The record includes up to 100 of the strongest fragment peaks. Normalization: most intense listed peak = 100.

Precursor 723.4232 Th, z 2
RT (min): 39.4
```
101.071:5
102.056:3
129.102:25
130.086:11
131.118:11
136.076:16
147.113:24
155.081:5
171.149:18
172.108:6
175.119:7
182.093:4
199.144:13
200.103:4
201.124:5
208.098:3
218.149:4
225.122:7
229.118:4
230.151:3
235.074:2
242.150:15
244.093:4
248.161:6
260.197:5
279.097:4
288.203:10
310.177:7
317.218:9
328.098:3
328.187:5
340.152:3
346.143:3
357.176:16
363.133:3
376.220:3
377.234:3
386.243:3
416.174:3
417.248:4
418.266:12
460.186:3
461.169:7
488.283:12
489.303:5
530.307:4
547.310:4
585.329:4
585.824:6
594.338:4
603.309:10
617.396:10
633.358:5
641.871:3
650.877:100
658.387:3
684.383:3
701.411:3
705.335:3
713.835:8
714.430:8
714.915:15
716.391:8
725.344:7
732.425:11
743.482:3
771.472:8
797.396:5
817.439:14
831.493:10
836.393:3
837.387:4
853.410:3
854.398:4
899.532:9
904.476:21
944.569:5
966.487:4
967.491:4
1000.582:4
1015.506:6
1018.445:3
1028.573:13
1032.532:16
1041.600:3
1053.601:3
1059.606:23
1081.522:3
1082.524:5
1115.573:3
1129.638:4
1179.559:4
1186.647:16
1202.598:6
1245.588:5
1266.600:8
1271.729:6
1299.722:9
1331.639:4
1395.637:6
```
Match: RLTVTSLQETGLK
Probability: 99%
Molecular formula: C62H112N18O21; Calculated monoisotopic mass: 1444.8249 Da; Precursor mass error: +4.8 ppm; Share of listed intensity explained: 22%; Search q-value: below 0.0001; From protein: Filamin-C (Flnc, Q8VHX6); Residues whose order the peaks leave open: R1-S6
Ions assigned:
  147.11 y1
  260.20 y2
  317.22 y3
  418.27 y4
  547.31 y5
  658.39 b6
  771.47 b7
  386.24 b7++
  899.53 b8
  1028.57 b9
  1186.65 b11
  1299.72 b12
  129.10 y1-H2O
  130.09 y1-NH3
  1271.73 y12-H2O
  377.23 b7-H2O++
  743.48 a7
  1000.58 a9
  101.07 imm. Q
  102.06 imm. E
Probably co-isolated: QAYDLQSDNVYK/2 at m/z 722.34, with b2 200.10, y2 310.18, y6 725.34, y7 853.41, y8 966.49, y9 1081.52

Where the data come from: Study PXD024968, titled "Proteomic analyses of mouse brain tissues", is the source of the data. The sample comes from Mus musculus. The digestion used trypsin. Measured on Q Exactive HF (HCD).